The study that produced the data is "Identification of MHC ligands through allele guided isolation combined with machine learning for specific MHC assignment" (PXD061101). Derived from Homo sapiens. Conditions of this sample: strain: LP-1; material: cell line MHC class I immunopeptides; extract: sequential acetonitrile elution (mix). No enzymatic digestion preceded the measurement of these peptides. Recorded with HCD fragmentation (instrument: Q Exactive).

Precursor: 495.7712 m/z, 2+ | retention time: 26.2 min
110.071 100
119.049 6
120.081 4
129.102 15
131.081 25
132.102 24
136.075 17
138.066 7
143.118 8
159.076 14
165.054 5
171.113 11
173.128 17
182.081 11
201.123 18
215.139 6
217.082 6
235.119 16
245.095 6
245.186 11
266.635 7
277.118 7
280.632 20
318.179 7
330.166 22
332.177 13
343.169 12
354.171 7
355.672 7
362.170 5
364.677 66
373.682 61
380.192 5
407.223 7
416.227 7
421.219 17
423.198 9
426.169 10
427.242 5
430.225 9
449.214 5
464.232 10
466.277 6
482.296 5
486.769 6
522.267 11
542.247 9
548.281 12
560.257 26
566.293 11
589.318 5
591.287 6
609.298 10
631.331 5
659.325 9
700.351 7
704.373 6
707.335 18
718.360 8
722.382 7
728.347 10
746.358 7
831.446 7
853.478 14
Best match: HPTSHVSLL (prob. 0.99)
Chemical formula: C44H71N13O13 | Theoretical neutral mass: 989.5294 Da | Matched intensity: 60% | Protein match: Kelch-like protein 11 (KLHL11, Q9NVR0) | Position in protein: 343-351 | Species: Homo sapiens | Precursor neutral mass: 989.528 Da
Fragment annotation:
110.071 → immonium H
364.677 → b7-H2O++
373.682 → b7++
560.257 → b5
132.102 → y1
330.166 → b6++
280.632 → b5++
201.123 → internal SL
421.219 → b8-H2O++
173.128 → internal SL-CO
235.119 → b2
853.478 → y8
245.186 → y2
522.267 → internal PTSHV
728.347 → b7-H2O
609.298 → internal PTSHVS
542.247 → b5-H2O
659.325 → b6
430.225 → b8++
423.198 → b4
718.360 → a7
746.358 → b7
486.769 → precursor-H2O++
427.242 → y8++
631.331 → a6